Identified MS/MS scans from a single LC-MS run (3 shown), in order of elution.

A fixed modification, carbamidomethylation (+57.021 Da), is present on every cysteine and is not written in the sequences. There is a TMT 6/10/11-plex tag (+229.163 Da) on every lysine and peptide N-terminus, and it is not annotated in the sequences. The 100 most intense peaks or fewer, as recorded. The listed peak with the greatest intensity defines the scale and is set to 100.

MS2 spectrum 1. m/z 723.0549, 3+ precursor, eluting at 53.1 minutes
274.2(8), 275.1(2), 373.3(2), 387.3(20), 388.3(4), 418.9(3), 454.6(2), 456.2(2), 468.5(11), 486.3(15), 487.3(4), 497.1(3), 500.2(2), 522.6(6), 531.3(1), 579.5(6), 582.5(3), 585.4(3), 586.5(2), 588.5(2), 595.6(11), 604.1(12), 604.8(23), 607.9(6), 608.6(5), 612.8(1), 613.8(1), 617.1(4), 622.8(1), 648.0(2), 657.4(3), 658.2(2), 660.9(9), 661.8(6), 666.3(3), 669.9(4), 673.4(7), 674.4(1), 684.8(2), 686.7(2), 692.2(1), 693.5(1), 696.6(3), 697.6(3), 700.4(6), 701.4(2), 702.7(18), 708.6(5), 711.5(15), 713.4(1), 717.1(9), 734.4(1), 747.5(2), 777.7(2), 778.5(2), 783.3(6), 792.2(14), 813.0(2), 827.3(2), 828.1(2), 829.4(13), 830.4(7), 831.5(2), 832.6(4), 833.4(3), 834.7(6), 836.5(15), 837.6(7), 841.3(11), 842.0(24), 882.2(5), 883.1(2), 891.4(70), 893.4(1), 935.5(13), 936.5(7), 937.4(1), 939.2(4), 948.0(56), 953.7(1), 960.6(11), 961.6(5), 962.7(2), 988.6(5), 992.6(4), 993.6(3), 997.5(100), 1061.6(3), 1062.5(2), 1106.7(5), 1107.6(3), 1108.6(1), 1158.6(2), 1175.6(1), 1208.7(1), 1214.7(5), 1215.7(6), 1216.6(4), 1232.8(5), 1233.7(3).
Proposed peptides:
1) LIGCYVGNTMEDVVLVR | 99%
Peak identities: 274.2 y2, 387.3 y3, 388.3 y3 13C, 468.5 b6++, 486.3 y4, 487.3 y4 13C, 585.4 y5, 586.5 y5 13C, 588.5 y10++, 604.8 b9++, 660.9 b10-H2O++, 666.3 y12++, 669.9 b10++, 673.4 b4, 674.4 b4 13C, 700.4 y6, 701.4 y6 13C, 717.1 precursor-H2O+++, 792.2 b12++, 829.4 y7, 830.4 y7 13C, 836.5 b5, 837.6 b5 13C, 841.3 b13++, 891.4 b14++, 935.5 b6, 936.5 b6 13C, 948.0 b15++, 960.6 y8, 961.6 y8 13C, 992.6 b7, 993.6 b7 13C, 1061.6 y9, 1062.5 y9 13C, 1106.7 b8, 1107.6 b8 13C, 1175.6 y10, 1232.8 y11, 1233.7 y11 13C

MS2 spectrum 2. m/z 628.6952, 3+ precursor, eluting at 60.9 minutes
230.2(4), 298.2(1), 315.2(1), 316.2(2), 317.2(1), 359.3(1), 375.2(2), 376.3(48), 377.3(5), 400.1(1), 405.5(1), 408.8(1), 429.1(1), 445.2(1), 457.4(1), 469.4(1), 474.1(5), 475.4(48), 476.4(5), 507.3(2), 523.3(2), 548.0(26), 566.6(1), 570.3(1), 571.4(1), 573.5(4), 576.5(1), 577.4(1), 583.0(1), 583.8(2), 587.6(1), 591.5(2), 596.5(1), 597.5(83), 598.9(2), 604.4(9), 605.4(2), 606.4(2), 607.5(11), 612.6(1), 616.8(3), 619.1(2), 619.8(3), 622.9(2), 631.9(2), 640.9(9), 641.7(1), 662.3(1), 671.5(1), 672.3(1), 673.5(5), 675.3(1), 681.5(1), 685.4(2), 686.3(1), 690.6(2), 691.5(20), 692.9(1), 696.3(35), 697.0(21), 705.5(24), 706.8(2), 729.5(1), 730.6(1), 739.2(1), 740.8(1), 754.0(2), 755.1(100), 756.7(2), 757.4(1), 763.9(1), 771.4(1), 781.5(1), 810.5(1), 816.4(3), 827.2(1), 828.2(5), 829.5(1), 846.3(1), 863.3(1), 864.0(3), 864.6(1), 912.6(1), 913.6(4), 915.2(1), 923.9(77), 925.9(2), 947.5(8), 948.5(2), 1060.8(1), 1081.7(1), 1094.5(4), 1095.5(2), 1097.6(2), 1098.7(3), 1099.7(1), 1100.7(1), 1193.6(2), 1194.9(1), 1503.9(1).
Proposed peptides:
1) LIQTMMFVSEVK | 99%
Peak identities: 376.3 y1, 377.3 y1 13C, 475.4 y2, 476.4 y2 13C, 548.0 b7++, 597.5 b8++, 604.4 y3, 605.4 y3 13C, 640.9 b9++, 673.5 y4-H2O, 691.5 y4, 696.3 b10-H2O++, 705.5 b10++, 755.1 b11++, 816.4 b5, 947.5 b6, 948.5 b6 13C

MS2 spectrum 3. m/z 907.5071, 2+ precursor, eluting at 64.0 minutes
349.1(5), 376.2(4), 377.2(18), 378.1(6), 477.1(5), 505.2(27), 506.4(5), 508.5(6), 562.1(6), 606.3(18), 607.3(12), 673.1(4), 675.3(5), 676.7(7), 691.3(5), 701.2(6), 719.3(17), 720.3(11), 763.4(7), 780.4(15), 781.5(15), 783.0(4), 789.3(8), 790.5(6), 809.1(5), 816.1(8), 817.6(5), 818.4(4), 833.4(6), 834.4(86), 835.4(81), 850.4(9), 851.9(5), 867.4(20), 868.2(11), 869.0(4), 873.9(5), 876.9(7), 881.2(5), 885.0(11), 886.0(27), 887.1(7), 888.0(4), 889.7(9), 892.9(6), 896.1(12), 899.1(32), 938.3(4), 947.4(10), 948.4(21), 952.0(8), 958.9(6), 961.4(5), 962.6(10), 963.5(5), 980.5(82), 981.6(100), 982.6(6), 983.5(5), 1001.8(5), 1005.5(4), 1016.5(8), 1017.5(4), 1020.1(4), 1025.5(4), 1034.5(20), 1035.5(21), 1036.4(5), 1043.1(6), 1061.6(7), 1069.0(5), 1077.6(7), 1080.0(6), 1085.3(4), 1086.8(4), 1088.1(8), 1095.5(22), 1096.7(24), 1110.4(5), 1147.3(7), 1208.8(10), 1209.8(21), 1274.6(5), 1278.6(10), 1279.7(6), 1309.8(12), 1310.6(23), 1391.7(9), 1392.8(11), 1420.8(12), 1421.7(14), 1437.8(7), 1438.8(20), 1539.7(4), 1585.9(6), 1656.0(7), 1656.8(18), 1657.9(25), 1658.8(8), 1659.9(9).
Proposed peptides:
1) FQTIDLSPFLFTR | 99%
Peak identities: 377.2 b1, 378.1 b1 13C, 505.2 b2, 506.4 b2 13C, 606.3 b3, 719.3 b4 or y12++, 763.4 y6-NH3, 780.4 y6, 834.4 b5, 850.4 y7-NH3, 867.4 y7, 868.2 y7 13C, 947.4 b6, 980.5 y8, 1016.5 b7-H2O, 1034.5 b7, 1077.6 y9-H2O, 1095.5 y9, 1208.8 y10, 1278.6 b9, 1279.7 b9 13C, 1309.8 y11, 1391.7 b10, 1437.8 y12

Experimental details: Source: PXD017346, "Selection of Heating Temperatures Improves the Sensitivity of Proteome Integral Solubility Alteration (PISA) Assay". Taxonomy: Homo sapiens. The study evaluates how the choice of heating temperatures affects the sensitivity of the proteome integral solubility alteration (PISA) thermal shift assay. Human cell line lysate was treated with a ligand (here 10 mM NAD) or control, heated at selected temperatures (52 and 54 °C), and the soluble fractions were compared by TMT-based quantitative proteomics. Sample details: material: cell line lysate. The sample was digested using trypsin. The peptide ions were fragmented by CID; the mass spectrometer was Orbitrap Fusion. Fragment masses are of low resolution, good to about 0.5 m/z.